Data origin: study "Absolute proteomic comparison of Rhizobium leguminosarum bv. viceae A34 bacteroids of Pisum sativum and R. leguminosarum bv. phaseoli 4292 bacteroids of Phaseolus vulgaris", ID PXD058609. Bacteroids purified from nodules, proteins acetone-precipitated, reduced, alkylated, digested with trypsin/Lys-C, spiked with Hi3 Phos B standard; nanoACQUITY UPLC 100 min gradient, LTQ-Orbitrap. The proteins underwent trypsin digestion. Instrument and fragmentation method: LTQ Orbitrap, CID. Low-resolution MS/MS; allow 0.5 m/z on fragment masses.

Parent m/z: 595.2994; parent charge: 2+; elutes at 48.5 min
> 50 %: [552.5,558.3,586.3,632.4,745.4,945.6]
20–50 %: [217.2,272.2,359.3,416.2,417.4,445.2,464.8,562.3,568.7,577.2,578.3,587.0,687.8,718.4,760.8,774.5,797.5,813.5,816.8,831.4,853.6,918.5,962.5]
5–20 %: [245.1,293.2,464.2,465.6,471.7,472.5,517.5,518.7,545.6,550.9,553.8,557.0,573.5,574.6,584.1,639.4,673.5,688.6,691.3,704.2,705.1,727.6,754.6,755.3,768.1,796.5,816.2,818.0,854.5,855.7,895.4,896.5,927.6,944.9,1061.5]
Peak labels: 217.2 (a(2)) | 245.1 (b(2)) | 272.2 (y(2)) | 359.3 (y(3)) | 416.2 (y(4)) | 445.2 (b(4)) | 558.3 (b(5)) | 586.3 (precursor-H2O^2) | 632.4 (y(6)) | 673.5 (b(6)) | 745.4 (y(7)) | 774.5 (b(7)) | 813.5 (b(8)-H2O) | 831.4 (b(8)) | 918.5 (b(9)) | 945.6 (y(9))
Peptide call: MIEAIDTGSPR (confident)
Molecular formula: C49H84N14O18S; Theoretical neutral mass: 1188.5809 Da; Cleavages seen: 7 of 10; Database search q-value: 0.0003; Neutral mass: 1188.584 Da